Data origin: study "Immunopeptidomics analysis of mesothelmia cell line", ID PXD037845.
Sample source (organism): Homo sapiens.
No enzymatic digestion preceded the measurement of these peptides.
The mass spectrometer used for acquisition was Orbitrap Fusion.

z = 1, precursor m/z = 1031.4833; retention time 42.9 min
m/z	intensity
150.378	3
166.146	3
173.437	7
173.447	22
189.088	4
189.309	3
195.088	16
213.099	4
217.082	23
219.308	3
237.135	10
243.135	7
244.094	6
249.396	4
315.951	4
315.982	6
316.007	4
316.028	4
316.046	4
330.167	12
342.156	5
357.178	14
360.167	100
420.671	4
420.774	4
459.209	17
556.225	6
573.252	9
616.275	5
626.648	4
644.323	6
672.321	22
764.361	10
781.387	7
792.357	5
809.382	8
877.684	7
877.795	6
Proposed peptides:
1) SEIENVHGF	99%
Mass error: +3.9 ppm
Matched intensity: 72%
Backbone bonds with an ion: 6 of 8
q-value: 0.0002
Source protein: Disks large homolog 1 (DLG1, Q12959)
Precursor neutral mass: 1030.476 Da
Stretches of unproven order: S1-E2, G8-F9
Fragment matches: 360.167 = y3, 217.082 = b2, 330.167 = b3, 459.209 = b4, 573.252 = b5, 672.321 = b6, 809.382 = b7, 342.156 = y3-H2O, 556.225 = b5-NH3, 792.357 = b7-NH3, 189.088 = a2, 644.323 = a6, 781.387 = a7, 195.088 = HG internal, 237.135 = VH internal, 243.135 = EI internal, 244.094 = EN internal, 357.178 = IEN internal